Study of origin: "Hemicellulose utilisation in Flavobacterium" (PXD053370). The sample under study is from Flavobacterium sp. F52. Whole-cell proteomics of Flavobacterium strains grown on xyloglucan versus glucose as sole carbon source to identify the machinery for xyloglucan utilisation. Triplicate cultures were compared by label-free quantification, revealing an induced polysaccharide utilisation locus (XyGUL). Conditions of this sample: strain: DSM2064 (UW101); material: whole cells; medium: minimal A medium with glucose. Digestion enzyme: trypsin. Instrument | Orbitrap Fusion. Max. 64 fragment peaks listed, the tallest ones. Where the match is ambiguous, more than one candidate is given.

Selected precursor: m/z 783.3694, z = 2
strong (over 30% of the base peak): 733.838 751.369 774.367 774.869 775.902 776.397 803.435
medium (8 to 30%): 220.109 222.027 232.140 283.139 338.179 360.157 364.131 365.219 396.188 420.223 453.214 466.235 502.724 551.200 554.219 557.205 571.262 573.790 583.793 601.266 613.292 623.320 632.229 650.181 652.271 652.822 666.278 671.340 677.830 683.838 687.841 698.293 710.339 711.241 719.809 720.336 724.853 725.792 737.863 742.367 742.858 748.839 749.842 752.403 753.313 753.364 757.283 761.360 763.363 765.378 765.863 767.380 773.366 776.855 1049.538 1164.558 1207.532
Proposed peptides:
* VHTDYM[Oxidation]QTVAATGR: 90%
Modifications: oxidation on M6
Formula: C65H104N20O23S
Intensity explained: 29%
Bond coverage: 5 of 13
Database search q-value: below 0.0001
Protein match: DNA polymerase I (polA, A0AA94F1N5)
Ion assignments: 232.140 = y(2)+, 803.435 = y(8)+, 733.838 = y(13)++, 338.179 = b(3)+, 453.214 = b(4)+, 1049.538 = y(10)-CH4SO+, 1164.558 = y(11)-CH4SO+, 751.369 = prec-CH4SO++, 774.367 = prec-H2O++, 774.869 = prec-H2O++ M+1